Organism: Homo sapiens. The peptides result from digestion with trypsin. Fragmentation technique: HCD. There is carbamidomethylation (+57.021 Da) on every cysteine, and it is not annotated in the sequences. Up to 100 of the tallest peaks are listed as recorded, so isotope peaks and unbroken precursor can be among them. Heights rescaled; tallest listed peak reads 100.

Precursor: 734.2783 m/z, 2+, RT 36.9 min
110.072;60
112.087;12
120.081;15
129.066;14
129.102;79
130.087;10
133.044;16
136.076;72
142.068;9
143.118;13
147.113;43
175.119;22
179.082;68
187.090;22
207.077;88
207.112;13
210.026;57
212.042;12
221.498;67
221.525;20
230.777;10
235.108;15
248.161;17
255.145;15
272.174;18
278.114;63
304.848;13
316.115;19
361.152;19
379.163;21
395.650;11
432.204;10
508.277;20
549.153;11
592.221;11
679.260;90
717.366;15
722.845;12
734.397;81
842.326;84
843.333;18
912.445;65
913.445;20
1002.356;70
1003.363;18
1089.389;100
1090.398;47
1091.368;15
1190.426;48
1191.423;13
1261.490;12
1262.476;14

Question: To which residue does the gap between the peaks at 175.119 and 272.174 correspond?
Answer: Between the peaks lies a gap of 97.055, matching proline (P), for which the residue mass is 97.053.

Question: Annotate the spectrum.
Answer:
112.087 → imm R-NH3
133.044 → imm C(cam)
136.076 → imm Y
175.119 → y1
179.082 → a1
207.077 → b1
255.145 → y2-NH3
272.174 → y2
278.114 → b2
361.152 → b3-H2O
379.163 → b3
432.204 → y3
679.260 → y5
842.326 → y6
843.333 → y6 isotope
1002.356 → y7
1003.363 → y7 isotope
1089.389 → y8
1090.398 → y8 isotope
1190.426 → y9
1191.423 → y9 isotope
1261.490 → y10

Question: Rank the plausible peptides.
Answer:
1) [Carbamyl]-YATSCYSCCPR (prob. 0.99)

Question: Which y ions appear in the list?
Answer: y1, y2, y3, y5, y6, y7, y8, y9 and y10.

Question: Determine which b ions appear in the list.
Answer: b1, b2 and b3.

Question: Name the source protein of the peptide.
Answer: Bifunctional coenzyme A synthase (COASY, Q13057), residues 136 to 146.

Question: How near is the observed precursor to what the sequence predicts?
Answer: theoretical_mz=734.2761; error=+3.0 ppm.